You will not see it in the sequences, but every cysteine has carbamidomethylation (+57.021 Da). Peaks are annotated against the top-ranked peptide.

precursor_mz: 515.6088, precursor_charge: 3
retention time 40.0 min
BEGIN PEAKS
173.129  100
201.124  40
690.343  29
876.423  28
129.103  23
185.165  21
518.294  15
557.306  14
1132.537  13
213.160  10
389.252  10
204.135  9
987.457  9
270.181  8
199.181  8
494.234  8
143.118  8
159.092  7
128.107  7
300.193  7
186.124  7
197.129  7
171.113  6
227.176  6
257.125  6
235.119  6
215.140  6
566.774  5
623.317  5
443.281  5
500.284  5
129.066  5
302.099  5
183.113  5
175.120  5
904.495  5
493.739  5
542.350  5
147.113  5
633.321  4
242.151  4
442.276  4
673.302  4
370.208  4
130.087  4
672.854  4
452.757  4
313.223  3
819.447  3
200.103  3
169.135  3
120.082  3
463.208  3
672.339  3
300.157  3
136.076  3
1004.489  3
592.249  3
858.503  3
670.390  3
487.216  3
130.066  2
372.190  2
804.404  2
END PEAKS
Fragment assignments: 129.066 -> int(GA), 129.103 -> y1-18, 130.087 -> y1-17, 143.118 -> int(LG-28), 147.113 -> y1, 159.092 -> immonium W, 171.113 -> int(LG), 173.129 -> a2, 183.113 -> b2-18, 185.165 -> int(VL-28), 186.124 -> y2-18, 200.103 -> int(AQ), 201.124 -> b2, 204.135 -> y2, 213.160 -> int(VL), 242.151 -> int(LGA), 257.125 -> int(GAQ), 270.181 -> int(VLG), 300.193 -> b3, 302.099 -> int(GDE), 370.208 -> int(LGAQ), 372.190 -> int(EGKG), 389.252 -> y4, 493.739 -> y9-18^2, 494.234 -> y9-17^2, 500.284 -> y5-18, 518.294 -> y5, 566.774 -> y11^2, 623.317 -> y12^2, 633.321 -> y6, 672.339 -> y7-18, 672.854 -> y13^2, 690.343 -> y7, 876.423 -> y8, 987.457 -> y9-17, 1004.489 -> y9, 1132.537 -> y11
Interpretation: TVVLGAQWGDEGKGK (confidence 99%)
Chemical formula: C68H109N19O22; Calculated mass: 1543.7995 Da; Mass error: +3.3 ppm; Backbone bonds with an ion: 11 of 14; Neutral mass: 1543.805 Da

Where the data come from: The specimen is from Homo sapiens. Frag. method: HCD.